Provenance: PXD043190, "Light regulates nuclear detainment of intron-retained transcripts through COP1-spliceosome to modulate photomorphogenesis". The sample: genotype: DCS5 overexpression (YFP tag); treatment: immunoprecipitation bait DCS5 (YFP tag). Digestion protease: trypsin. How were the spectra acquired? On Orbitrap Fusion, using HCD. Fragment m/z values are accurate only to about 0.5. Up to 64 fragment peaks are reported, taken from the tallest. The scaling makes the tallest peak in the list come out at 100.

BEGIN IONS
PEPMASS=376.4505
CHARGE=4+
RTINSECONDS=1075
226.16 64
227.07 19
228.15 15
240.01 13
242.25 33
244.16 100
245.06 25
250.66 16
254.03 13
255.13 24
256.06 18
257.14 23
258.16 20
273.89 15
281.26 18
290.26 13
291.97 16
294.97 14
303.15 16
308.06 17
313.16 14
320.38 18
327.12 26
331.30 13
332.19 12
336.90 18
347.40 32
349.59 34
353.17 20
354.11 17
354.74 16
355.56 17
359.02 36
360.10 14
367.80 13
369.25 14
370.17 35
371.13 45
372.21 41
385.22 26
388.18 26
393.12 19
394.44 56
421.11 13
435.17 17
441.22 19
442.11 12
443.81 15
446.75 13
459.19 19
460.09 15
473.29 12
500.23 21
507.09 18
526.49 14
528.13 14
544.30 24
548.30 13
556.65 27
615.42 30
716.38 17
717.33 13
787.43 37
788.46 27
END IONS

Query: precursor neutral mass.
Result 1501.773 Da; calc: (m/z − 1.00728) × 4.

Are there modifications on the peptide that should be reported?
No, there is none to report.

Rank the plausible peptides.
QGSDASAVATDKKPK (0.99)

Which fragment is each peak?
226.16 [y2-H2O] | 244.16 [y2] | 255.13 [b3-H2O] | 359.02 [b8++ or y6++] | 370.17 [b4-H2O] | 371.13 [b4-NH3] | 388.18 [b4] | 394.44 [y7++ or b9++] | 441.22 [b5-H2O] | 443.81 [y8++] | 459.19 [b5] | 615.42 [y5] | 716.38 [y6] | 787.43 [y7]

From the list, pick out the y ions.
y2, y5, y6, y7 and y8.

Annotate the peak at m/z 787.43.
That's y7 at m/z 787.43, in other words the last 7 residues (ATDKKPK), charge 1+.